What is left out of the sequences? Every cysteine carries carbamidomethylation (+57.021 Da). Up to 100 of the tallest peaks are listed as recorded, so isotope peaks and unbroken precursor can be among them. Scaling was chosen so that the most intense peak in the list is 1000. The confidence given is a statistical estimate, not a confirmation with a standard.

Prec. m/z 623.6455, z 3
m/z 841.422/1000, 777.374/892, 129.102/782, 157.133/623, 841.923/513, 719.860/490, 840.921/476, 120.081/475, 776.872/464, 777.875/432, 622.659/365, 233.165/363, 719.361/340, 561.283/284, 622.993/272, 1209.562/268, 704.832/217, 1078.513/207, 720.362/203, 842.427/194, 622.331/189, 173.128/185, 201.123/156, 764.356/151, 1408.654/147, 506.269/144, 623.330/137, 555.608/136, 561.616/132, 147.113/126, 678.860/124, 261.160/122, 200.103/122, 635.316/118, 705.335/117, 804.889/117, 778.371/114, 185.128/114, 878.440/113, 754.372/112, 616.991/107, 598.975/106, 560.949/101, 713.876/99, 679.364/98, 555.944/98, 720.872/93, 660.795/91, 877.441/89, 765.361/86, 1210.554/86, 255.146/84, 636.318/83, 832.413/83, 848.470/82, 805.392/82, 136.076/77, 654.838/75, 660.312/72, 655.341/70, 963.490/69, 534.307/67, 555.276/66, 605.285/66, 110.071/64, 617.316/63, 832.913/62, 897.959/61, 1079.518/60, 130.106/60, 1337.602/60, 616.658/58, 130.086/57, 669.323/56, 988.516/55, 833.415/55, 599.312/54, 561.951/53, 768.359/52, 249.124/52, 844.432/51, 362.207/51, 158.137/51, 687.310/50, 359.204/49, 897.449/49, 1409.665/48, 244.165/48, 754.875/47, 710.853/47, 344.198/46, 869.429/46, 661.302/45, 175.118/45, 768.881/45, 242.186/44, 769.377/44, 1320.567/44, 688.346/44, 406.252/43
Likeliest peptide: IFTVAQMDDNSIQMKK [99%]
PTMs: none
Formula: C80H133N21O26S2
Precursor error: -1.4 ppm
Cleavages seen: 10 of 15
Residues whose order the peaks leave open: I1-F2, A5-Q6, N10-I12, M14-K15
Matched peaks:
147.113 → y1
406.252 → y3
534.307 → y4
848.470 → y7
963.490 → y8
1078.513 → y9
1209.562 → y10
605.285 → y10++
1408.654 → y12
704.832 → y12++
754.372 → y13++
804.889 → y14++
261.160 → b2
362.207 → b3
129.102 → y1-H2O
130.086 → y1-NH3
359.204 → y6-NH3++
660.312 → y11-H2O++
660.795 → y11-NH3++
869.429 → y15-H2O++
344.198 → b3-H2O
233.165 → a2
120.081 → imm. F
130.106 → y1-H2O M+1
661.302 → y11-NH3++ M+1
705.335 → y12++ M+1
754.875 → y13++ M+1
805.392 → y14++ M+1
1079.518 → y9 M+1
1210.554 → y10 M+1
1409.665 → y12 M+1

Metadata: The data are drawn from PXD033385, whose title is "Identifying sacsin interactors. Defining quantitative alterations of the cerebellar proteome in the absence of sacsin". Species in the dataset: Homo sapiens and Mus musculus. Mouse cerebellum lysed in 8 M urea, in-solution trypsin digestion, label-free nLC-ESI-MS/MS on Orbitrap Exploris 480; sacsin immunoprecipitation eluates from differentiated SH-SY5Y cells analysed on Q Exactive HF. Sample conditions: strain: C57BL/6; material: cerebellum; genotype: wild type; extract: whole tissue lysate (8 M urea); method: Orbitrap Exploris 480. Protein digestion was performed with trypsin. Acquired with HCD fragmentation.